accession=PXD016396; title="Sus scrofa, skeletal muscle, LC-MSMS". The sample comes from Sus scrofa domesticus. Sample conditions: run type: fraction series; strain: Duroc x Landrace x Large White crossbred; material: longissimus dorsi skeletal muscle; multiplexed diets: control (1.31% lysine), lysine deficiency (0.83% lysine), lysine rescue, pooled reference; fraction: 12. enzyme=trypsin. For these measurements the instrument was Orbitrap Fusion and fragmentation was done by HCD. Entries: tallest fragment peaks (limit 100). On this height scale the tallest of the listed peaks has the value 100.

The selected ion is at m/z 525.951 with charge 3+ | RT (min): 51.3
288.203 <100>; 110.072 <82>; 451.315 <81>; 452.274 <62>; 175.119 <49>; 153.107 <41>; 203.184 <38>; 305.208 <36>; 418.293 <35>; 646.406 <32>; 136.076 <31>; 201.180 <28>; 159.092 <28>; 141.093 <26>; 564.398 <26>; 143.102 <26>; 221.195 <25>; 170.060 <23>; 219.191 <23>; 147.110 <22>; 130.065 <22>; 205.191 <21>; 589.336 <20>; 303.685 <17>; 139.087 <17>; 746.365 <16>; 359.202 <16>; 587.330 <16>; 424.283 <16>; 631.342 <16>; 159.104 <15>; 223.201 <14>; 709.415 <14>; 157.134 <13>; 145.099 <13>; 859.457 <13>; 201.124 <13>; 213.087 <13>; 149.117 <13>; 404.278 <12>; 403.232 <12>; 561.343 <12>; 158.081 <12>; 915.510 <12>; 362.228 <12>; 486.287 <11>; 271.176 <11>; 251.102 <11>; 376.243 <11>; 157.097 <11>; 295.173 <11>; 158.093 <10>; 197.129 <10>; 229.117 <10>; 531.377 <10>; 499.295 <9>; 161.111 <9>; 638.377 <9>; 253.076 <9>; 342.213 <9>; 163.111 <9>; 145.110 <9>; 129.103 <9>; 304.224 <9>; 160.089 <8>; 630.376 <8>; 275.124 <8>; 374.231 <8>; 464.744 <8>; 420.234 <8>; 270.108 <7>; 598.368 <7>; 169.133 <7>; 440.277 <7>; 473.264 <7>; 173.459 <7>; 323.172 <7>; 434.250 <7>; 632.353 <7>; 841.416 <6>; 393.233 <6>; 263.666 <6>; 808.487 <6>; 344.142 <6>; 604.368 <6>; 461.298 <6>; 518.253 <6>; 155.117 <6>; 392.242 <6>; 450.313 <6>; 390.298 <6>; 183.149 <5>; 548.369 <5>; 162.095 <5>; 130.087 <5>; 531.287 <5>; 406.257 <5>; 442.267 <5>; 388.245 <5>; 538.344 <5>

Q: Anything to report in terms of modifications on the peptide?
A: Yes, it has an iTRAQ 8-plex tag on the N-terminus.

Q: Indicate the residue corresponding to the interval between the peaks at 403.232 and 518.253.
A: Difference 115.021, in line with aspartate (D) (residue mass 115.027).

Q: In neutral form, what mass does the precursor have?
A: 1574.831 Da, found by subtracting 1.00728 from the m/z and multiplying the difference by 3.

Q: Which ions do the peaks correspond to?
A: immonium H at 110.072 | y1-NH3 at 158.093 | y1 at 175.119 | y2-NH3 at 271.176 | y2 at 288.203 | b2++ at 295.173 | int. DID at 344.142 | b3++ at 359.202 | y3 at 403.232 | a1 at 424.283 | b1 at 452.274 | b5-NH3++ at 464.744 | b5++ at 473.264 | y4 at 518.253 | a2 at 561.343 | b2 at 589.336 | y5 at 631.342 | y6 at 746.365 | y7 at 859.457

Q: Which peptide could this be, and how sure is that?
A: [iTRAQ8plex]-FHQLDIDDLR
Confidence in the match: 0.99
Alternatives: n/a

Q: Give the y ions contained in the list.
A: y1, y2, y3, y4, y5, y6 and y7.

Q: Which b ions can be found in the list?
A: b1, b2, b3 and b5.

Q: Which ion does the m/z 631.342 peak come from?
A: The peak at m/z 631.342 comes from y5, that is, the last 5 residues (IDDLR), charge 1+.

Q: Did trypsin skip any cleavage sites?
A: None.